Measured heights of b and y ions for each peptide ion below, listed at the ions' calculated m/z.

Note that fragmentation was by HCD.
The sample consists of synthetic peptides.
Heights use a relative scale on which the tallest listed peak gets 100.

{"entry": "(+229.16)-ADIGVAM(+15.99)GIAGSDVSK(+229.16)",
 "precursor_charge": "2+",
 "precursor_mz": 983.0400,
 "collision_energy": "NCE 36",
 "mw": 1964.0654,
 "mz_array": [301.207, 376.276, 416.234, 463.308, 529.318, 562.376, 586.340, 677.403, 685.408, 756.445, 764.435, 821.457, 892.494, 903.481, 960.502, 1005.578, 1062.599, 1073.586, 1144.623],
 "intensity_array": [15, 26, 100, 31, 24, 41, 41, 10, 35, 26, 6, 18, 21, 2, 4, 3, 11, 2, 1],
 "label": ["b_1+", "y_1+", "b_2+", "y_2+", "b_3+", "y_3+", "b_4+", "y_4+", "b_5+", "b_6+", "y_5+", "y_6+", "y_7+", "b_7+", "b_8+", "y_8+", "y_9+", "b_9+", "b_10+"]}

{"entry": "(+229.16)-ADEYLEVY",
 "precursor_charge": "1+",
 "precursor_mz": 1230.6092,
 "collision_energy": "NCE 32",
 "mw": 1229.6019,
 "mz_array": [301.207, 416.234, 545.277, 708.340, 821.424, 950.467, 1049.535],
 "intensity_array": [9, 43, 64, 77, 57, 100, 22],
 "label": ["b_1+", "b_2+", "b_3+", "b_4+", "b_5+", "b_6+", "b_7+"]}

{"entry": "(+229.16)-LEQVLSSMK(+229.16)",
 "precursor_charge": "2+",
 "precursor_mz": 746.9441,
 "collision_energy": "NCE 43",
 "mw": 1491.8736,
 "mz_array": [343.254, 376.276, 472.297, 507.316, 594.348, 600.355, 681.380, 699.424, 794.464, 812.508, 893.533, 899.540, 986.572, 1021.591, 1150.634],
 "intensity_array": [72, 53, 76, 22, 20, 100, 39, 53, 38, 34, 13, 15, 7, 9, 5],
 "label": ["b_1+", "y_1+", "b_2+", "y_2+", "y_3+", "b_3+", "y_4+", "b_4+", "y_5+", "b_5+", "y_6+", "b_6+", "b_7+", "y_7+", "y_8+"]}